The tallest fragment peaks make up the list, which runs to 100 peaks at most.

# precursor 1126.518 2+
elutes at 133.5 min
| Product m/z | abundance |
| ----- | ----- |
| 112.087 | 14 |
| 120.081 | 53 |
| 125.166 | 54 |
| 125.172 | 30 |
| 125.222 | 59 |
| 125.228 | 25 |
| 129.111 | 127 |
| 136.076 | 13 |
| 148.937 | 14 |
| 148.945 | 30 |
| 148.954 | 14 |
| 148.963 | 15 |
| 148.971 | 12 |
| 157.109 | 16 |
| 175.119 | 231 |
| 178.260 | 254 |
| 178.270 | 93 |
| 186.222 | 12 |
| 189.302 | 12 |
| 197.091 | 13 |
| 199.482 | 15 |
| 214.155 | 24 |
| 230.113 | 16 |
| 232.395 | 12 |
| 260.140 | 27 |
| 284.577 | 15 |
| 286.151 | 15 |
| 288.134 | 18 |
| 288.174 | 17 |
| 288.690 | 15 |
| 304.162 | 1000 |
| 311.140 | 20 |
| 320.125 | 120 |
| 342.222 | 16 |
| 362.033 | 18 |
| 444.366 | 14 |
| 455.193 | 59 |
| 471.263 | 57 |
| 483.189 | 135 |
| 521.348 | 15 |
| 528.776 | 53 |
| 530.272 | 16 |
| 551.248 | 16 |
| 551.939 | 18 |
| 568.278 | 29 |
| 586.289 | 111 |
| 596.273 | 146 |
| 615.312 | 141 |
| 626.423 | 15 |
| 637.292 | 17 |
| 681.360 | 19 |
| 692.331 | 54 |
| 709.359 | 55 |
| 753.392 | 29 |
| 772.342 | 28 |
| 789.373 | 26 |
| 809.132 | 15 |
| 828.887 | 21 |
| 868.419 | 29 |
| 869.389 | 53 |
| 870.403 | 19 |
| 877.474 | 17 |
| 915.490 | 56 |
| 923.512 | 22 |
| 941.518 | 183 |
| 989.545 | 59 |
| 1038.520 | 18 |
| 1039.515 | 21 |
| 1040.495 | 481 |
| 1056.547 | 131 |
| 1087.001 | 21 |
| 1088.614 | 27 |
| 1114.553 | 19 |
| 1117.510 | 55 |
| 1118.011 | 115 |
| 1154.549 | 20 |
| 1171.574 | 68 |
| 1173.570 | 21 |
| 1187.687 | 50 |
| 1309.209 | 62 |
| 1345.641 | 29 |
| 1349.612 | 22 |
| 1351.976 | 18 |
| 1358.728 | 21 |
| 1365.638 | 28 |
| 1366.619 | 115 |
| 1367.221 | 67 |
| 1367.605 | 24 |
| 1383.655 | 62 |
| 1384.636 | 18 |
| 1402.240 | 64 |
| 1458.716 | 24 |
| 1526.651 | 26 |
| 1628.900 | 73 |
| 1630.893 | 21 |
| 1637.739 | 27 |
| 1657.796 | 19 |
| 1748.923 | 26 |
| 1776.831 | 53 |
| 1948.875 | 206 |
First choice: GDFYILC(cam)PDN(deam)DVARPVDER
Reliability: 99%
Theoretical neutral mass: 2251.0215 Da
Matched intensity: 66%
From protein: Probable oxidoreductase protein (RHE_CH03925, Q2K3B6)
Neutral mass: 2251.021 Da
Order not shown by the fragments: G1-D2, P8-D9, V12-R14, P15-D17
Interpreted peaks: imm R-NH3 at 112.087 | imm F at 120.081 | imm Y at 136.076 | y1-H2O at 157.109 | y1 at 175.119 | y2-H2O at 286.151 | y2 at 304.162 | int. FY at 311.140 | b3 at 320.125 | a4 at 455.193 | b4 at 483.189 | y9^2 at 528.776 | a5 at 568.278 | y10^2 at 586.289 | b5 at 596.273 | y5 at 615.312 | a6 at 681.360 | y12^2 at 692.331 | b6 at 709.359 | y13^2 at 772.342 | y14^2 at 828.887 | b7 at 869.389 | y8-H2O at 923.512 | y8 at 941.518 | y9-NH3 at 1039.515 | y17^2 at 1040.495 | y9 at 1056.547 | prec-H2O^2 at 1117.510 | prec-NH3^2 at 1118.011 | y10-NH3 at 1154.549 | y10 at 1171.574 | y12-H2O at 1365.638 | y12-NH3 at 1366.619 | y12 at 1383.655 | y13-NH3 at 1526.651 | b14 at 1637.739 | b17 at 1948.875

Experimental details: The material is from Rhizobium etli CFN 42. Experimental condition: strain: CFN42; material: free-living cells; setting: free-living culture; time: 6 h growth; medium: minimal medium with ammonium chloride and succinate. Proteins were subjected to digestion with trypsin. Fragmentation: HCD; instrument: LTQ.